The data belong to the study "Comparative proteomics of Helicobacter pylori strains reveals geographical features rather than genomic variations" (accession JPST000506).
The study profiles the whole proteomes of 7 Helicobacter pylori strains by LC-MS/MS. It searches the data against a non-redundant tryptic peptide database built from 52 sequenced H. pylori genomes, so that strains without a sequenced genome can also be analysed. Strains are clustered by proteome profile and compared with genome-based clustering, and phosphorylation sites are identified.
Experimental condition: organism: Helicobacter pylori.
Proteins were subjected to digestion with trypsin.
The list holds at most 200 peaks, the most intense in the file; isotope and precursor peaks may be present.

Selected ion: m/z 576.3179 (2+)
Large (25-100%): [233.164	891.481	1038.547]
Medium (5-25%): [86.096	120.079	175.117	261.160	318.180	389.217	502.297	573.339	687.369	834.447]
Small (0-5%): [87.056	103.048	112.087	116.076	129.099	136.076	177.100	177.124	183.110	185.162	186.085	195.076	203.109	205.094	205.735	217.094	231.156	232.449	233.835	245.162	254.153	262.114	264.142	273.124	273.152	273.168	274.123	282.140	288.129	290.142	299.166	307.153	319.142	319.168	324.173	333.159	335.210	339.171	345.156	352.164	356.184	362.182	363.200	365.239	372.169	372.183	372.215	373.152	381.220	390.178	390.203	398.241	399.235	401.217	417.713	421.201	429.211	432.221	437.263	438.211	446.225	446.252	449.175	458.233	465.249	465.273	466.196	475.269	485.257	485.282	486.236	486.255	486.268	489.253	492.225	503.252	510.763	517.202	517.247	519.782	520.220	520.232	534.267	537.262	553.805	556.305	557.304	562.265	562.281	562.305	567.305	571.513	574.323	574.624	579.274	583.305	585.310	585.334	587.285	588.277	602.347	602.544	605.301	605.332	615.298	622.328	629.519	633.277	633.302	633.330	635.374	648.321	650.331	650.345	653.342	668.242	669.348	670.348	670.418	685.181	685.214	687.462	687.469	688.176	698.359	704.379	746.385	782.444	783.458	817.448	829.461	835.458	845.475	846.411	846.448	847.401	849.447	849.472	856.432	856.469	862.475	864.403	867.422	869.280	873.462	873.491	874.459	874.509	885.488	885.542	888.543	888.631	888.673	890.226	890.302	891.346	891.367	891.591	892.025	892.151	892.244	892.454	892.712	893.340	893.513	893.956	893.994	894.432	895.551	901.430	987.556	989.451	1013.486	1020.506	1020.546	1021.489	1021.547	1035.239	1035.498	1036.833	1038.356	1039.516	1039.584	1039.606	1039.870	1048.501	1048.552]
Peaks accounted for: 86.096 L/I immonium; 87.056 N immonium; 112.087 R-17 immonium; 120.079 F immonium; 175.117 y1; 233.164 a2; 261.160 b2; 273.124 y2-17; 290.142 y2; 318.180 b3; 319.142 GFN internal; 352.164 FGF internal; 372.183 y3-17; 389.217 y3; 390.178 GFNA internal; 398.241 NALV internal; 465.249 b4; 485.282 y4-17; 502.297 y4; 510.763 y9-18^2; 519.782 y9^2; 556.305 y5-17; 557.304 y5-17 M+1; 562.265 b5-17; 567.305 precursor-18^2; 573.339 y5; 633.302 b6-17; 650.331 b6; 670.348 y6-17; 687.369 y6; 746.385 b7-17; 834.447 y7; 862.475 b8; 873.462 y8-18; 874.459 y8-17; 891.481 y8; 1020.546 y9-18; 1038.547 y9
Best match: IFGFNALVDR, high, 99%
Formula: C54H82N14O14
Precursor error: +6.7 ppm
Organism: Helicobacter pylori
Observed mass: 1150.621 Da